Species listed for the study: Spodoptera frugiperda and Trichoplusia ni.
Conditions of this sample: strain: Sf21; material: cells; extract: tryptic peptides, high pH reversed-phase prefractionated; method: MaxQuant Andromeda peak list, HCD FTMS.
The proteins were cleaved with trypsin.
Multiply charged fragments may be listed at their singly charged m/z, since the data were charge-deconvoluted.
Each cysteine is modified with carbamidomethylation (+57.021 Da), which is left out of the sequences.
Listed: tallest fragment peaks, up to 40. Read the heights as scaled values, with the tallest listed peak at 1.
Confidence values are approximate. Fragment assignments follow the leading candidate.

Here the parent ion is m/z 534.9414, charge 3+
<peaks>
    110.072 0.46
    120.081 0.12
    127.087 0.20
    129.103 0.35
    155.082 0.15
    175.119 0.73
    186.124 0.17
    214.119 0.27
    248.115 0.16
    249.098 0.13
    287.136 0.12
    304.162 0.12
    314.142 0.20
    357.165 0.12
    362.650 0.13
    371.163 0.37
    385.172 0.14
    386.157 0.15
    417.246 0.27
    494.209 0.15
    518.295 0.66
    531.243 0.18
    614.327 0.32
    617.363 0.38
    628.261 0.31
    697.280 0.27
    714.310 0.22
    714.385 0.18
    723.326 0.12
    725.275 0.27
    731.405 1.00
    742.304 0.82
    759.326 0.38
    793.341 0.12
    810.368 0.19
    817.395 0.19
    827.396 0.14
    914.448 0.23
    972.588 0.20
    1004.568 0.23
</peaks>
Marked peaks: {"y1 +R": 175.119, "y2 +E": 304.162, "y3 +L": 417.246, "y4 +T": 518.295, "y5 +V": 617.363, "y6 +N": 731.405, "b4": 531.243, "b6 +NN": 759.326, "y2-NH3": 287.136, "y6-NH3": 714.385, "b2-H2O": 248.115, "b2-NH3": 249.098, "b3-H2O": 385.172, "b3-NH3": 386.157, "b5-NH3": 628.261, "b5-H2O(2+)": 314.142, "b6-NH3": 742.304, "b6-H2O(2+)": 371.163, "int NV-CO": 186.124, "int NV": 214.119, "int HQNN": 494.209, "imm(H)": 110.072}
Rank 1: QHHQNNINVTLER
Match confidence: very high
Alternatives: -
Modifications: none
Elemental formula: C66H107N25O22
Calculated mass: 1601.8023 Da
Precursor mass error: +0.1 ppm
Bond coverage: 8 of 12
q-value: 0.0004
Measured neutral mass: 1601.802 Da
Residues whose order the peaks leave open: Q1-Q4